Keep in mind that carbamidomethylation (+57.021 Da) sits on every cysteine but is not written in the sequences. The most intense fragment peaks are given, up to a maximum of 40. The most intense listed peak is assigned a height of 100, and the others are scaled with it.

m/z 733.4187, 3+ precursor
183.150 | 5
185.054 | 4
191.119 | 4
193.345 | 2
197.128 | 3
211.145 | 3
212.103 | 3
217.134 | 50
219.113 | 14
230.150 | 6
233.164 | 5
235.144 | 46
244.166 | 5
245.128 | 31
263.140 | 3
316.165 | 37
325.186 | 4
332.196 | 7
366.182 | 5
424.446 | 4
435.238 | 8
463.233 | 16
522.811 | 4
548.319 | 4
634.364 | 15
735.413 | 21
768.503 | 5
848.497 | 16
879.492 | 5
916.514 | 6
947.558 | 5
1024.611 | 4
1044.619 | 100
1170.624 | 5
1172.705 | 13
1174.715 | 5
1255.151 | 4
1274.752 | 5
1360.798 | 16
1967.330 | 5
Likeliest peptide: YVPFAFLSTKPVLTFSRPK
Match probability: 99%
Also possible: -
Modified residues: none
Molecular formula: C108H164N24O25
Cleavages seen: 9 of 18
From protein: Putative ribosomal protein L24 (LMXM_36_1070, E9ASM7)
Location: 21-39
Species: Leishmania mexicana
Observed mass: 2197.234 Da
Annotation: int FA-CO at 191.119 | int VP at 197.128 | int FA at 219.113 | int TK at 230.150 | a2 at 235.144 | y2 at 244.166 | b2-H2O at 245.128 | b2 at 263.140 | int PFA at 316.165 | a3 at 332.196 | int FAF at 366.182 | int PFAF at 463.233 | y9 2+ at 522.811 | y5 at 634.364 | y6 at 735.413 | y7 at 848.497 | y8 at 947.558 | y9 at 1044.619 | y10 at 1172.705 | y12 at 1360.798

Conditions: The specimen is from Leishmania mexicana MHOM/GT/2001/U1103. Conditions of this sample: strain: MHOM/GT/2001/U1103 Cas9 T7; material: flagellar skeletons (axonemes) of promastigotes; genotype: parental (Cas9 T7); extract: detergent- and salt-insoluble flagellar skeleton fraction. Cleavage enzyme: trypsin. Instrument: Q Exactive (fragmentation by HCD).